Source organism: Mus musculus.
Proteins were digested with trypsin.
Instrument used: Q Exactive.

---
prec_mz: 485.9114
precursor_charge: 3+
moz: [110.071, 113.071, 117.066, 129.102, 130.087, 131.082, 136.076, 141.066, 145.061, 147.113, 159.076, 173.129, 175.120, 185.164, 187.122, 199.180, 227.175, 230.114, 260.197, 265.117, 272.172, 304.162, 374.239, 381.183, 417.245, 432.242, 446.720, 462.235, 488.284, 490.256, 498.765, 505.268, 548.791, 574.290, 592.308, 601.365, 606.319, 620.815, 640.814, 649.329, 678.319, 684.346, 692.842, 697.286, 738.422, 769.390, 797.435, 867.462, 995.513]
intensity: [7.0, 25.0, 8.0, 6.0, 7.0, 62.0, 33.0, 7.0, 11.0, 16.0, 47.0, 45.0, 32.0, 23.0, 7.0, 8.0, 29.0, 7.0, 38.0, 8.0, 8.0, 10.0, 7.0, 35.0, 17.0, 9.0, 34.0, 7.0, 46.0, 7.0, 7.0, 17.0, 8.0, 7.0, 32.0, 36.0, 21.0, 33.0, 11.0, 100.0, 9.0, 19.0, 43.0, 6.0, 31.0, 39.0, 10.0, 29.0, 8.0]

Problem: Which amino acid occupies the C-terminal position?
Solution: Arginine, R.

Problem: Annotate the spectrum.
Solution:
175.120,y1 +R
304.162,y2 +E
417.245,y3 +I
488.284,y4 +A
601.365,y5 +I
738.422,y6 +H
867.462,y7 +E
995.513,y8 +Q
548.791,y9 2+ +T
592.308,y10 2+ +S
620.815,y11 2+ +G
649.329,y12 2+ +G
692.842,y13 2+ +S
159.076,b2 +AS
640.814,y12-NH3 2+
141.066,b2-H2O
131.082,a2
117.066,SG-CO internal
145.061,SG internal
230.114,TQ internal
110.071,imm. H

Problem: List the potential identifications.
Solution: ASGGSTQEHIAIER
ID confidence: confident, 99%

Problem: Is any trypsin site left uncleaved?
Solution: There are none.